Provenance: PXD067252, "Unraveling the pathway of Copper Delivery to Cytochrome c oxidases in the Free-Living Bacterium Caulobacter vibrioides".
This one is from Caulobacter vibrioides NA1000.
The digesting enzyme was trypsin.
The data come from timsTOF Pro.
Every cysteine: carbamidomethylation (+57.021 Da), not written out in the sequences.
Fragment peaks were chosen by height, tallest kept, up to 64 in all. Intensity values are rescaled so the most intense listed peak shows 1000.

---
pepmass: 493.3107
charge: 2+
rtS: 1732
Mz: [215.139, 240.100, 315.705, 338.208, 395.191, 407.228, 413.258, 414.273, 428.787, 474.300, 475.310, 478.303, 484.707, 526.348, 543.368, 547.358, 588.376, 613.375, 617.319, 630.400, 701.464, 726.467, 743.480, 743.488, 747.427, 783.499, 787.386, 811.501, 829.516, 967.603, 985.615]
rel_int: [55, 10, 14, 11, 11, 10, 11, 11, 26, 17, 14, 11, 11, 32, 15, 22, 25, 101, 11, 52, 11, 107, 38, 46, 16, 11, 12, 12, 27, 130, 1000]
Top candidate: EILSIVRR
Posterior probability: 0.99
Modifications: none
Molecular formula: C43H80N14O12
Calculated monoisotopic mass: 984.6080 Da
Explained intensity: 79%
From protein: 2-oxoglutarate dehydrogenase E1 component (sucA, A0A0H3C4B5)
Position in protein: 186-193
Protein's organism: Caulobacter vibrioides
Peak identities: 543.368 y4, 630.400 y5 +S, 315.705 y5++, 743.488 y6 +L, 428.787 y7++ +I, 811.501 b7, 413.258 y3-NH3, 526.348 y4-NH3, 613.375 y5-NH3, 726.467 y6-NH3, 338.208 b3-H2O, 215.139 a2, 783.499 a7, 985.615 precursor